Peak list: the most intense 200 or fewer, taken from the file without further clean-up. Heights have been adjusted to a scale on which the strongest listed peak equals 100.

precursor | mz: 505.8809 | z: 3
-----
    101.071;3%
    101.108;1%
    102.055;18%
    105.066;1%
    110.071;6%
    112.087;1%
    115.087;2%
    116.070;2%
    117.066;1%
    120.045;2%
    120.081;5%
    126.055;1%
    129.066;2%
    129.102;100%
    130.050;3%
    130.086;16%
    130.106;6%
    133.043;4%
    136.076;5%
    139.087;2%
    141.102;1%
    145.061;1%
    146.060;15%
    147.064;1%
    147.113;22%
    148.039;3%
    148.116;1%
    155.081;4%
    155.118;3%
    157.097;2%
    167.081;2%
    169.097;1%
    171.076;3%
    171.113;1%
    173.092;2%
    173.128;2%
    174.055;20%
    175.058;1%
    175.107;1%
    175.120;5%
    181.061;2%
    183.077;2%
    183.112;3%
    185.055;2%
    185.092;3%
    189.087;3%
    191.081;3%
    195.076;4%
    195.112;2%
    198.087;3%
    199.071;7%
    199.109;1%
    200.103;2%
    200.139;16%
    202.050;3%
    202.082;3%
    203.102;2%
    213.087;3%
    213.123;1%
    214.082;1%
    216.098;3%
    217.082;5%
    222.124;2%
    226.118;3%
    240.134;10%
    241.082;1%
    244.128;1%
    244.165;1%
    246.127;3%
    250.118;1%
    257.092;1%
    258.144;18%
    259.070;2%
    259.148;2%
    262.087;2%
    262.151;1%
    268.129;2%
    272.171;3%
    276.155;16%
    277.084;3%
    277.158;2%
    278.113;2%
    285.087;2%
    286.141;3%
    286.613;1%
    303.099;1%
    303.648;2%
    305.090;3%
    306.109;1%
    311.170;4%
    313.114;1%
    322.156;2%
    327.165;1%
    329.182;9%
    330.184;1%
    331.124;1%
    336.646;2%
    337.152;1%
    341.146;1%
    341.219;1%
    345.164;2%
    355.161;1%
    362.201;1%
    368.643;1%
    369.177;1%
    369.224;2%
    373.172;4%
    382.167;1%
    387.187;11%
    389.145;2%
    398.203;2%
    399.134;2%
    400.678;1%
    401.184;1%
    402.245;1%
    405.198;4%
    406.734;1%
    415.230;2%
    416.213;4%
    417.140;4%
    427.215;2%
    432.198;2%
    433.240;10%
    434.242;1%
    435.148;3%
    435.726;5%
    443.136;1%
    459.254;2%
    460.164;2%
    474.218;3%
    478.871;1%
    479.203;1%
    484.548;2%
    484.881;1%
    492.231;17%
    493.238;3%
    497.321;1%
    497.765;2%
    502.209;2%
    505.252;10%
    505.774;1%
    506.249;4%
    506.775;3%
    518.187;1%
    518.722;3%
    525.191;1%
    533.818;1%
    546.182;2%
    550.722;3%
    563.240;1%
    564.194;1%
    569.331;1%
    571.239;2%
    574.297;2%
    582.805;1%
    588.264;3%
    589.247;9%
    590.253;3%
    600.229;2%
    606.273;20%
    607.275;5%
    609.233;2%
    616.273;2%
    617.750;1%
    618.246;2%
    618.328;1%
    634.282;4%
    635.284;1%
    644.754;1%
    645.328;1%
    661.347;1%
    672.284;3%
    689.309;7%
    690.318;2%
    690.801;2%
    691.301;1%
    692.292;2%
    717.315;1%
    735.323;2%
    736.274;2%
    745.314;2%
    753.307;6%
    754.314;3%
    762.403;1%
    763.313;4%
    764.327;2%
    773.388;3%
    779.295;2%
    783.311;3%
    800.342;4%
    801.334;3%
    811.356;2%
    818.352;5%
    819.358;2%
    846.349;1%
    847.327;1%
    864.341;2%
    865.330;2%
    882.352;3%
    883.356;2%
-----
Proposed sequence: AKESW(diox)EM(ox)NSEEK
Match confidence: highly likely, 90%
Modifications: dioxidation on W5 and oxidation on M7
Chemical formula: C61H94N16O27S
Precursor error: +0.9 ppm
Cleavages seen: 10 of 11
Taxon: Homo sapiens
Measured neutral mass: 1514.621 Da
Explained peaks:
K immonium: 101.108
E immonium: 102.055
y1-H2O: 129.102
y1-NH3: 130.086
y1-H2O M+1: 130.106
y1: 147.113
y1 M+1: 148.116
b2-NH3: 183.112
b2: 200.139
y3 2+: 203.102
y2-H2O: 258.144
y2-H2O M+1: 259.148
y2: 276.155
y2 M+1: 277.158
b3-H2O: 311.170
internal-NSE-H2O: 313.114
b3: 329.182
b3 M+1: 330.184
internal-NSE: 331.124
y6-NH3 2+: 368.643
b6 2+: 382.167
y3-H2O: 387.187
b4-H2O: 398.203
y3: 405.198
b4: 416.213
internal-ESW(diox)-H2O: 417.140
internal-ESW(diox): 435.148
internal-NSEE: 460.164
y4-H2O: 474.218
parent-CH4SO 3+: 484.548
parent-CH4SO 3+ M+1: 484.881
y4: 492.231
y4 M+1: 493.238
internal-ESW(diox)E: 564.194
y5-H2O: 588.264
y5-NH3: 589.247
y5-NH3 M+1: 590.253
y5: 606.273
y5 M+1: 607.275
b5-H2O: 616.273
b5: 634.282
b5 M+1: 635.284
y6-CH4SO: 689.309
y6-CH4SO M+1: 690.318
y6-NH3: 736.274
b6-H2O: 745.314
y6: 753.307
y6 M+1: 754.314
y7-CH4SO: 818.352
y7-CH4SO M+1: 819.358
y7-H2O: 864.341
y7-NH3: 865.330
y7: 882.352
y7 M+1: 883.356

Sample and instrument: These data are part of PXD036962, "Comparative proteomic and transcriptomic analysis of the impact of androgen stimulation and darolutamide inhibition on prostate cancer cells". The origin of the sample is Homo sapiens. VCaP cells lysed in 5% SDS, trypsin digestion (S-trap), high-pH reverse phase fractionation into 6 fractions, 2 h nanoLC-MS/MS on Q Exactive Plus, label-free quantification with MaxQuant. Conditions of this sample: strain: VCaP; material: prostate cancer cell line. Proteolytic enzyme: trypsin. How were the spectra acquired? On Q Exactive Plus, using HCD.